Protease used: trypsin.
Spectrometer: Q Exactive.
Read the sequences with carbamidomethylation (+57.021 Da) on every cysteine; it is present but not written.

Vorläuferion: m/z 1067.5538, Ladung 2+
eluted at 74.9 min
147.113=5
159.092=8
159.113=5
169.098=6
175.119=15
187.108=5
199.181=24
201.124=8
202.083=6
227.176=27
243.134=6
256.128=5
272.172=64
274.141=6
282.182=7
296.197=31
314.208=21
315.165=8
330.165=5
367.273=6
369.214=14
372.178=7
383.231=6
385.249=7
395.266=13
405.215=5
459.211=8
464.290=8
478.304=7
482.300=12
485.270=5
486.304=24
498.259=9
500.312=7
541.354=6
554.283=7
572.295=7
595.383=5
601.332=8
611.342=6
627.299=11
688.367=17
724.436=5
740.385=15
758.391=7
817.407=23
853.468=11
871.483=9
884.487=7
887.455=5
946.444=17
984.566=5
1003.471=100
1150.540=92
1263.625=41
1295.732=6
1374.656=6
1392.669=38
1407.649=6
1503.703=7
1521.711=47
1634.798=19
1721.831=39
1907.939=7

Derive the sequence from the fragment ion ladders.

Converting the precursor at m/z 1067.5538 (2+) to neutral mass gives 2133.093 Da.

Reading the y ions from the C-terminus, with water plus a proton (19.018) as the start:
y1 175.119: +156.101 = R
y2 272.172: +97.053 = P
y4 486.304: +214.132 = a gap that fits L/I + T (order open)
y5 601.332: +115.028 = D
y6 688.367: +87.035 = S
y7 817.407: +129.040 = E
y8 946.444: +129.037 = E
y9 1003.471: +57.027 = G
y10 1150.540: +147.069 = F
y11 1263.625: +113.085 = L/I
y12 1392.669: +129.044 = E
y13 1521.711: +129.042 = E
y14 1634.798: +113.087 = L/I
y15 1721.831: +87.033 = S
y17 1907.939: +186.108 = a gap that fits S + V (order open)
What is left from the last y ion to MH+: 226.16 = a gap consistent with L/I + L/I

Reading the b ions from the N-terminus, with a proton (1.007) as the start:
b2 227.176: +226.169 = a gap consistent with L/I + L/I
b3 314.208: +87.032 = S
b5 500.312: +186.104 = a gap that fits S + V (order open)
b? 871.483: +371.171 = an unread stretch
b? 984.566: +113.083 = L/I

Across the two ladders, b 314.208 to the complement of y 1721.831: 99.07 = V

Partial sequence: {226.169}SVSLEELFGEESD{214.132}PR. L = Leu or Ile.

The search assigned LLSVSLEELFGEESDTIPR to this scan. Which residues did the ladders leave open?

LL weighs 226.168, for the gap of 226.169.
TI weighs 214.132, for the gap of 214.132.
Its calculated mass is 2133.084 Da, and the precursor gives 2133.093.

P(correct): 99%
Annotated peaks: y1 +R 175.12 | y2 +P 272.17 | y4 +TI 486.30 | y5 +D 601.33 | y6 +S 688.37 | y7 +E 817.41 | y8 +E 946.44 | y9 +G 1003.47 | y10 +F 1150.54 | y11 +L 1263.63 | y12 +E 1392.67 | y13 +E 1521.71 | y14 +L 1634.80 | y15 +S 1721.83 | y17 +SV 1907.94 | b2 +LL 227.18 | b3 +S 314.21 | b5 +VS 500.31 | b8 +LEE 871.48 | b9 +L 984.57 | y12-H2O 1374.66 | y13-H2O 1503.70 | b3-H2O 296.20 | b4-H2O 395.27 | b5-H2O 482.30 | b6-H2O 595.38 | b8-H2O 853.47 | a2 199.18 | internal-SV-CO 159.11 | internal-SV-H2O 169.10 | internal-SV 187.11 | internal-LS 201.12 | internal-LE 243.13 | internal-SVS-H2O 256.13 | internal-SVS 274.14 | internal-SLE 330.17 | internal-LEE 372.18 | internal-SLEE 459.21